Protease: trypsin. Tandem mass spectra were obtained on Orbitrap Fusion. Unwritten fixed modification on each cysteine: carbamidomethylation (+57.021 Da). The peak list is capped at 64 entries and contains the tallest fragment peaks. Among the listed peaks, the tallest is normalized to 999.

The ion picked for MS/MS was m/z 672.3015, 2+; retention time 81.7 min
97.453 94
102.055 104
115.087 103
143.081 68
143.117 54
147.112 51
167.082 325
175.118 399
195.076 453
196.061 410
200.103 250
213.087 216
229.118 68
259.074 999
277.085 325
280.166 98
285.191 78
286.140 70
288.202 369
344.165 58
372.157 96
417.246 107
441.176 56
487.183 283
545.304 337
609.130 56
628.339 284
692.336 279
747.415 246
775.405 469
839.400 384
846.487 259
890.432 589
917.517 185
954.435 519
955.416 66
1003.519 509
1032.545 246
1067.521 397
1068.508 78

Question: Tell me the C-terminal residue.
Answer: R (arginine).

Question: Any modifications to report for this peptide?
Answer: Yes, specifically oxidation on M2 and oxidation on M6.

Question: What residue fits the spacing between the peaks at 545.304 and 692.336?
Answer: The residue matching the gap of 147.032 is methionine (M) with oxidation, residue mass 147.035.

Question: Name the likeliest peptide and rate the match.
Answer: EM[Oxidation]LDFM[Oxidation]QELR
Reliability: almost certain, 99%

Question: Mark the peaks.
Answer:
175.118 y1 +R
288.202 y2 +L
417.246 y3 +E
545.304 y4 +Q
692.336 y5 +M[Oxidation]
839.400 y6 +F
954.435 y7 +D
1067.521 y8 +L
277.085 b2 +EM[Oxidation]
628.339 y5-CH4SO
775.405 y6-CH4SO
890.432 y7-CH4SO
1003.519 y8-CH4SO
213.087 b2-CH4SO
259.074 b2-H2O
372.157 b3-H2O
487.183 b4-H2O
102.055 a1
229.118 internal LD

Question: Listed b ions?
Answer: b2.

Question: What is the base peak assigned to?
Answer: mz=259.074; ion=b2-H2O; description=the first 2 residues (EM), charge 1+ after loss of water